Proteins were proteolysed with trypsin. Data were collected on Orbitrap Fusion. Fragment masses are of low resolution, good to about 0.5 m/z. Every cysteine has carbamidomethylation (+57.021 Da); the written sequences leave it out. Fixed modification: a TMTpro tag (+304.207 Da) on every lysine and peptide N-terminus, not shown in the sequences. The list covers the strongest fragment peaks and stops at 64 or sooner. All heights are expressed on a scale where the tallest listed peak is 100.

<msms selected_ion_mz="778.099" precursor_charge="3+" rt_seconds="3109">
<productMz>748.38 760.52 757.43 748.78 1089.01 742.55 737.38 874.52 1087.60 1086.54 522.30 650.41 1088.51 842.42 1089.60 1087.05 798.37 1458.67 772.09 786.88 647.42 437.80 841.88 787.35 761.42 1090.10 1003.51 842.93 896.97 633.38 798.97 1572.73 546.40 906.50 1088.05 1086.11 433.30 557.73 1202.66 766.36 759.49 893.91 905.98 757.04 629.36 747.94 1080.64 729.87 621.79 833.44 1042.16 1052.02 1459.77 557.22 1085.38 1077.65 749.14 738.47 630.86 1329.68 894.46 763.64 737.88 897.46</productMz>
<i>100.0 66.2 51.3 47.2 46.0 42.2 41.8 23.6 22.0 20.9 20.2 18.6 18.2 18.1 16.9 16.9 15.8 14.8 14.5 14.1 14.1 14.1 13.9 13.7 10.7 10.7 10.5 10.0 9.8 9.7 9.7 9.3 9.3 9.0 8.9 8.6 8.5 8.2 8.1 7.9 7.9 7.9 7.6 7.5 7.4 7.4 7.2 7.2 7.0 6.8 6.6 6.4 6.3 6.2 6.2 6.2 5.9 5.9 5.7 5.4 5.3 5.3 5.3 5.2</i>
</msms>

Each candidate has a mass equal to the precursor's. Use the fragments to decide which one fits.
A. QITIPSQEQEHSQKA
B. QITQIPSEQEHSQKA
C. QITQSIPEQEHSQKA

Select A (QITIPSQEQEHSQKA). Totals of matched b and y ions: 20 for A, 16 for B and 16 for C.

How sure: 99%
Peak identities: b1 at 433.30; y5++ at 437.80; y2 at 522.30; b2 at 546.40; y8-H2O++ at 621.79; b3-H2O at 629.36; y8++ at 630.86; y3-NH3 at 633.38; b3 at 647.42; y3 at 650.41; y4 at 737.38; b4-H2O or b14-H2O+++ at 742.55; b14+++ at 748.38; b4 at 760.52; b4 M+1 at 761.42; parent-H2O+++ at 772.09; y11++ at 786.88; b11++ at 798.37; b12++ at 842.42; y5 at 874.52; y13++ at 893.91; b13-H2O++ at 896.97; b13++ at 905.98; y6 at 1003.51; b9 at 1329.68; y10-NH3 or b10 at 1458.67; y11 at 1572.73